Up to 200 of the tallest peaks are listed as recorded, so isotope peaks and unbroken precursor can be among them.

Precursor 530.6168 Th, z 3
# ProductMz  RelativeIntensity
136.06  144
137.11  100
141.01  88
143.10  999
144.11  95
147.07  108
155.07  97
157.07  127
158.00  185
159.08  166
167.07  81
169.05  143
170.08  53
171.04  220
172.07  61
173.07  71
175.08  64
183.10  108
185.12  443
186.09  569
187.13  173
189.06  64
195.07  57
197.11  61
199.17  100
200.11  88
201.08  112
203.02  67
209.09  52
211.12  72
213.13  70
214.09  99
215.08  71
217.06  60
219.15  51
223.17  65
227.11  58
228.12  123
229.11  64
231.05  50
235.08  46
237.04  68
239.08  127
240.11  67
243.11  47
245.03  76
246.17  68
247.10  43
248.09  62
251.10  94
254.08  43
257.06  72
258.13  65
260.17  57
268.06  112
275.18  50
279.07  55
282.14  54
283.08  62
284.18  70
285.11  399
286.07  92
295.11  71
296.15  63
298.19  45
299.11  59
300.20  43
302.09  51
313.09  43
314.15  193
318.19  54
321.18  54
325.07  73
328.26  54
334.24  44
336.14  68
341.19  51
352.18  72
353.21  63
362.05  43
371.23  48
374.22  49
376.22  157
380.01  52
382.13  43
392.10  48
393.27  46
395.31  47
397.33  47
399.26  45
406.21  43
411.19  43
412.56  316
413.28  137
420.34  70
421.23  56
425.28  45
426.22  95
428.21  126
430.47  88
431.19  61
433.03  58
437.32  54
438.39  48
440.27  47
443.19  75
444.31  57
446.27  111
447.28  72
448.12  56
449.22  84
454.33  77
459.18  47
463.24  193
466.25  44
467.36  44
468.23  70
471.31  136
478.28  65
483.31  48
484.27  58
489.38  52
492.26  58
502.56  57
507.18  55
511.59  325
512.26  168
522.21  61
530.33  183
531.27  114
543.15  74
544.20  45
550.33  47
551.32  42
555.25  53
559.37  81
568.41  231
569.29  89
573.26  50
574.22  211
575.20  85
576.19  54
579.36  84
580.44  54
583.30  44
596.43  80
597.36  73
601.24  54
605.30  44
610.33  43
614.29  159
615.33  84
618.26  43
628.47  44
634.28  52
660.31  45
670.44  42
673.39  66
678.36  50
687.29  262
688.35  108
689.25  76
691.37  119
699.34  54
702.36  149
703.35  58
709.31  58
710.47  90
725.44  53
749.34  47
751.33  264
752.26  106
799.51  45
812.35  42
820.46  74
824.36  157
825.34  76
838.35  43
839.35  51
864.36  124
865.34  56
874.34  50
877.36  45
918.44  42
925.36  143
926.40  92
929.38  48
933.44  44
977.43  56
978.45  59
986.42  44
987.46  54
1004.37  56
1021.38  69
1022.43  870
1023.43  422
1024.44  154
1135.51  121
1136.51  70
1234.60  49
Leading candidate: GIGQVLPTHLMEER[+10.0083] - 0.99
Modified residues: a heavy SILAC label on R14
Elemental formula: C62[13C]6H114N16[15N]4O21S
Monoisotopic mass: 1588.8271 Da
Error: +0.9 ppm
Protein match: Focal adhesion kinase 1 (PTK2, Q05397)
Protein positions: 798-811
Taxon: Homo sapiens
Neutral mass: 1588.829 Da
Order taken from the database: G1-I2
Peak labels:
- 143.10: a2
- 167.07: y1-H2O
- 171.04: b2
- 185.12: y1
- 228.12: b3
- 314.15: y2
- 412.56: y10^3 or y6^2
- 443.19: y3
- 463.24: y7^2
- 511.59: y8^2 or y13^3
- 559.37: y9-H2O^2
- 568.41: y9^2 or b6
- 574.22: y4
- 575.20: y4 isotope
- 687.29: y5
- 688.35: y5 isotope
- 710.47: y12^2
- 824.36: y6
- 825.34: y6 isotope
- 925.36: y7
- 926.40: y7 isotope
- 1022.43: y8
- 1023.43: y8 isotope
- 1135.51: y9
- 1136.51: y9 isotope
- 1234.60: y10

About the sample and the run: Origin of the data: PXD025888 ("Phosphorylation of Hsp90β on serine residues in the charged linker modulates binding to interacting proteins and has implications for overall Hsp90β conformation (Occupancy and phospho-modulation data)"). Organism: Homo sapiens. For these measurements the instrument was Orbitrap Fusion. Low-resolution MS/MS; allow 0.5 m/z on fragment masses.